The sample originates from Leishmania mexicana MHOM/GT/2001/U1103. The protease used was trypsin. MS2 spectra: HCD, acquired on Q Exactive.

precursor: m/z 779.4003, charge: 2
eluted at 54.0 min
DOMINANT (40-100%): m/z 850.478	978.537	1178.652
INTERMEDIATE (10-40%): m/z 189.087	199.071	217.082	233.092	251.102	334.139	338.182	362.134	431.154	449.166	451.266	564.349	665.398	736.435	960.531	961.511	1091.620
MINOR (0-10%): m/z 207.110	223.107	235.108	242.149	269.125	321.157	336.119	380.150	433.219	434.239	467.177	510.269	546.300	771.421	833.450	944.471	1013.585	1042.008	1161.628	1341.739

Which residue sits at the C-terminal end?
That is arginine (R).

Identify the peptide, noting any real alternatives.
1. DTYSIQNATILYR, 0.99

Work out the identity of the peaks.
- 189.087: a(2)
- 199.071: b(2)-18
- 217.082: b(2)
- 223.107: internal YS-28
- 233.092: internal YS-18
- 242.149: internal IQ
- 251.102: internal YS
- 321.157: y(2)-17
- 338.182: y(2)
- 362.134: b(3)-18
- 434.239: y(3)-17
- 449.166: b(4)-18
- 451.266: y(3)
- 467.177: b(4)
- 564.349: y(4)
- 665.398: y(5)
- 736.435: y(6)
- 833.450: y(7)-17
- 850.478: y(7)
- 960.531: y(8)-18
- 961.511: y(8)-17
- 978.537: y(8)
- 1091.620: y(9)
- 1161.628: y(10)-17
- 1178.652: y(10)